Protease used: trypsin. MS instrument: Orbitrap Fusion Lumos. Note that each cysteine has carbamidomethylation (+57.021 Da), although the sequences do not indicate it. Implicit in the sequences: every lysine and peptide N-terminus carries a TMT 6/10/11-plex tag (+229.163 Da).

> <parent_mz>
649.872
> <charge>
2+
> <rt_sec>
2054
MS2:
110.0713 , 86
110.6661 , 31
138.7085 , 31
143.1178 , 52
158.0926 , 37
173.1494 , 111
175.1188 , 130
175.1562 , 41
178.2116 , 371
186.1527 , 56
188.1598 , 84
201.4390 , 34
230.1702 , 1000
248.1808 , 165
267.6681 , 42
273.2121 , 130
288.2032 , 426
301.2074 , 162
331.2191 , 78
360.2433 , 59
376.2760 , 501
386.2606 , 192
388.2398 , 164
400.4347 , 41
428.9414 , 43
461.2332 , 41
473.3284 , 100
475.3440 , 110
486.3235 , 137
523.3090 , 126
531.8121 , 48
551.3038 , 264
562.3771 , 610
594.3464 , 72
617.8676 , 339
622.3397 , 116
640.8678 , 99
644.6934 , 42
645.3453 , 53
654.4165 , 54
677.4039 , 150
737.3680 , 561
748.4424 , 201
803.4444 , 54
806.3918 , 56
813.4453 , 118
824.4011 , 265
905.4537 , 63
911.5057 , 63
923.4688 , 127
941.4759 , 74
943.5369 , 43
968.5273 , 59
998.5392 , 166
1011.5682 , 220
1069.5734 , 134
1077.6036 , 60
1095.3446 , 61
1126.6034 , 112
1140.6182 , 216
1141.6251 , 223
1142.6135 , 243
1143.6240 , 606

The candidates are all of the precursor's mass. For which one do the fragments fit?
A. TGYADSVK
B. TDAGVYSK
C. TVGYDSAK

A
For the b and y ions, the match counts are 14 for A, 4 for B and 4 for C.

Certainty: very strong
Explained peaks:
- 230.17: tag ion
- 331.22: b1
- 360.24: a2
- 376.28: y1
- 388.24: b2
- 475.34: y2
- 523.31: a3
- 551.30: b3
- 562.38: y3
- 594.35: a4
- 622.34: b4
- 640.87: precursor-H2O^2
- 677.40: y4
- 737.37: b5
- 748.44: y5
- 806.39: b6-H2O
- 824.40: b6
- 905.45: b7-H2O
- 911.51: y6
- 923.47: b7
- 968.53: y7